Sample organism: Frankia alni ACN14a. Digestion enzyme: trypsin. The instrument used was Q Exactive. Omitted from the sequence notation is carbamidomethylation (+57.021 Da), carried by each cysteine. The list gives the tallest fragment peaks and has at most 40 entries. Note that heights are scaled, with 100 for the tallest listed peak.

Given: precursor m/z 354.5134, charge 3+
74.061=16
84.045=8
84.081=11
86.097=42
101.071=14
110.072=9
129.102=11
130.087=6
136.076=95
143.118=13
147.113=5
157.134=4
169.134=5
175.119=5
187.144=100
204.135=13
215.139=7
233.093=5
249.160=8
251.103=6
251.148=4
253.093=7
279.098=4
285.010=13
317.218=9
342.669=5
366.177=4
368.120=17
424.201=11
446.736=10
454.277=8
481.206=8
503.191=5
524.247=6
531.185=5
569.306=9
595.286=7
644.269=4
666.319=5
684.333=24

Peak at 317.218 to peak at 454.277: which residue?
The spacing of 137.059 matches histidine (H), whose residue mass is 137.059.

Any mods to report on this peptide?
The answer is no.

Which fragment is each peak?
mz,ion
74.06,y1++
84.08,immonium K-NH3
86.10,immonium L/I
110.07,immonium H
129.10,y1-H2O
130.09,y1-NH3
136.08,immonium Y
147.11,y1
187.14,a2
204.14,y2
215.14,b2
251.10,int YD-CO
251.15,int HI
253.09,int DH
279.10,int YD
317.22,y3
342.67,y6++
366.18,int DHI
368.12,int DDH
424.20,y7++
454.28,y4
481.21,int DDHI
531.19,int YDDH
569.31,y5
666.32,y6-H2O
684.33,y6

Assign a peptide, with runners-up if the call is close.
TLYDDHIGK
Estimated probability: 0.99
Competing matches: nothing close

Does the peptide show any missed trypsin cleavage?
Missed cleavages: none.